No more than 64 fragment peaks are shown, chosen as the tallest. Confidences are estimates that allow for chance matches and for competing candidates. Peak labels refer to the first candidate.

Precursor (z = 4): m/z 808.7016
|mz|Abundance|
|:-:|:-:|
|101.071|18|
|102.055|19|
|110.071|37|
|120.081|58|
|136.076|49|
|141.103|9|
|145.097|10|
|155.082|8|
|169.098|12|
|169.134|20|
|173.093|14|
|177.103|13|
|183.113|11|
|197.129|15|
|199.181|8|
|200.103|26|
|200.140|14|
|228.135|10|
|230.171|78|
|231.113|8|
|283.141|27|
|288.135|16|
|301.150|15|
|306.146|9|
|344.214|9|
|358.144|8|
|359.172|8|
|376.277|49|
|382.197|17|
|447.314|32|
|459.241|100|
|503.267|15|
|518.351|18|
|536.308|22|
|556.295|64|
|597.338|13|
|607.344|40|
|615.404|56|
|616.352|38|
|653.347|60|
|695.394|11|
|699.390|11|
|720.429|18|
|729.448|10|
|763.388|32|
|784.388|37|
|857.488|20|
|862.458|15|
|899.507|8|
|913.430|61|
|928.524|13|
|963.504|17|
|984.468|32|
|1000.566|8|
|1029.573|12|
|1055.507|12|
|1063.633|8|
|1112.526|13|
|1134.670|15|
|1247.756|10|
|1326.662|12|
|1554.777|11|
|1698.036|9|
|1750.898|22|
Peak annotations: 230.171 = tag ion | 283.141 = internal-NPA | 376.277 = y(1) | 447.314 = y(2) | 503.267 = b(3) | 518.351 = y(3) | 615.404 = y(4) | 616.352 = b(4) | 699.390 = b(5)-CH4SO | 729.448 = y(5) | 763.388 = b(5) | 862.458 = b(6) | 899.507 = b(7)-CH4SO | 963.504 = b(7) | 1000.566 = y(8) | 1698.036 = y(12)
Best match: [+229.1629]-DASLM[+15.9949]VTNDGATILK[+229.1629]NIGVDNPAAK[+229.1629]
How sure: 99%
Mods: a TMT 6/10/11-plex tag on the N-terminus, oxidation on M5, a TMT 6/10/11-plex tag on K15 and a TMT 6/10/11-plex tag on K25
Chemical formula: C131[13C]12H242N33[15N]3O45S
Monoisotopic mass: 3230.7789 Da
Mass error: -0.5 ppm
Share of listed intensity explained: 29%
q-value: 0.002
Taxon: Homo sapiens
Observed mass: 3230.777 Da
Stretches of unproven order: D1-S3, N8-I13, L14-I17, G18-D20

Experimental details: The sample under study is from Homo sapiens. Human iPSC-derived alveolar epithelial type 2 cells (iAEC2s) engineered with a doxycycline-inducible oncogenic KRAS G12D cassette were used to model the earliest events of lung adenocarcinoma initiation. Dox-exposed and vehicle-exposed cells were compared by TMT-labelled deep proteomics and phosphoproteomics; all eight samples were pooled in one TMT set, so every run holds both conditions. Sample details: strain: iPSC line with NKX2-1 GFP and SFTPC tdTomato reporters; material: iPSC-derived alveolar epithelial type 2 cells; genotype: doxycycline-inducible KRAS G12D in AAVS1; extract: whole proteome; tmt mix: doxycycline vs vehicle. Peptides were produced with trypsin as the protease. Run on Q Exactive HF-X. Where isotope peaks gave a fragment's charge, it was converted to its singly charged m/z.